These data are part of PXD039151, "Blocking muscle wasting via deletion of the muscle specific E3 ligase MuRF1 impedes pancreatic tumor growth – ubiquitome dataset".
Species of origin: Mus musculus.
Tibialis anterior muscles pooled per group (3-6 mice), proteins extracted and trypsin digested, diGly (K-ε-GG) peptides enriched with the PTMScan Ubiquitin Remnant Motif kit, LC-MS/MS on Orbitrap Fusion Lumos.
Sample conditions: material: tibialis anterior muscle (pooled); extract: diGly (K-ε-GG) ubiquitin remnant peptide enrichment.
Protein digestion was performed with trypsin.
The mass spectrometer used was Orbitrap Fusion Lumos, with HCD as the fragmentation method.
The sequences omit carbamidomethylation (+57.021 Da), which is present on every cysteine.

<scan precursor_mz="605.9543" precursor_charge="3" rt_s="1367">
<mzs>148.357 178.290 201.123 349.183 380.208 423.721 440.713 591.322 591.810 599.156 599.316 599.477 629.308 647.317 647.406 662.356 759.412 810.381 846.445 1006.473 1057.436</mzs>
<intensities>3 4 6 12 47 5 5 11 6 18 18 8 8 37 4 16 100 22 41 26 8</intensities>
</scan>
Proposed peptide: K[+114.0429]SMSVYCSPAK[+114.0429]SSR (confidence 0.40); or none of these (confidence 0.60)
Measured neutral mass: 1814.841 Da
Ion assignments: y3+ (349.183), y6++ (380.208), y7++ (423.721), y4+ (591.322), b5-H2O+ (629.308), b5+ (647.317), y5+ (662.356), y6+ (759.412), b6+ (810.381), y7+ (846.445), y8+ (1006.473), b8+ (1057.436)